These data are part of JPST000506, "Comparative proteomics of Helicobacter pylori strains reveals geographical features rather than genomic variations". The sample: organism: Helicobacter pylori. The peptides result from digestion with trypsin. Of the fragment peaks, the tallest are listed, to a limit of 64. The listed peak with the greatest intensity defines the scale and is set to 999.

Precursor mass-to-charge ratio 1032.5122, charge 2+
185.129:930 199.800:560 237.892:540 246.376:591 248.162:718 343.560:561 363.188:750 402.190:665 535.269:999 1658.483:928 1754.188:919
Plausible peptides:
1. IALSC[Carbamidomethyl]DVEQDSVIVATDTK (60%)
Peak labels: 185.129 b2; 248.162 y2; 363.188 y3; 535.269 y5